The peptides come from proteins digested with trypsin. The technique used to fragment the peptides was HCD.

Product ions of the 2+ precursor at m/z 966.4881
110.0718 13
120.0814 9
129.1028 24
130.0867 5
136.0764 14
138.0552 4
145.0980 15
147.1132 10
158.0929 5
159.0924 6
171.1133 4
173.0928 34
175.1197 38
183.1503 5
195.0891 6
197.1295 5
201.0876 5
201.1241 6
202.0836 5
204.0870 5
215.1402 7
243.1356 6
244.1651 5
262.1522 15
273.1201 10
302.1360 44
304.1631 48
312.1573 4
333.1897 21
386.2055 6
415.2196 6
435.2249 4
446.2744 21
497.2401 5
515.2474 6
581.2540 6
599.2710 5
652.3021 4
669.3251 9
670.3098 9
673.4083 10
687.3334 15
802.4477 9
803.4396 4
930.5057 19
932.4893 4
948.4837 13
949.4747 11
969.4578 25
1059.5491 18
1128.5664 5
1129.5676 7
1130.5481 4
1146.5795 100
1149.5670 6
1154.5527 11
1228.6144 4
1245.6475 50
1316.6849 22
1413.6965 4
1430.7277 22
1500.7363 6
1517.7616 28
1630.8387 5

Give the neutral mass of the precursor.
From (m/z − 1.00728) × 2 we get 1930.962 Da.

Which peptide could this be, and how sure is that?
TAELSNAVSEQENILASR
Estimated confidence: very strong, 99%
Close rivals: none

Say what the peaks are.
{"1146.5795": "y10", "1245.6475": "y11", "302.1360": "b3", "175.1197": "y1", "173.0928": "b2", "1517.7616": "y14", "1430.7277": "y13", "1316.6849": "y12", "333.1897": "y3", "446.2744": "y4", "930.5057": "y8", "1059.5491": "y9", "687.3334": "b7", "145.0980": "a2", "262.1522": "y2", "673.4083": "y6", "273.1201": "int. SNA", "802.4477": "y7", "670.3098": "b7-17", "669.3251": "b7-18", "1129.5676": "y10-18 13C", "215.1402": "int. EL-28", "415.2196": "b4", "1500.7363": "y14-17", "243.1356": "int. EL", "201.1241": "int. LS", "386.2055": "int. LSNA", "1128.5664": "y10-18", "202.0836": "int. SN", "599.2710": "b6-17", "201.0876": "int. AE", "158.0929": "y1-17", "1630.8387": "y15", "171.1133": "int. AV", "1413.6965": "y13-17", "1228.6144": "y11-17"}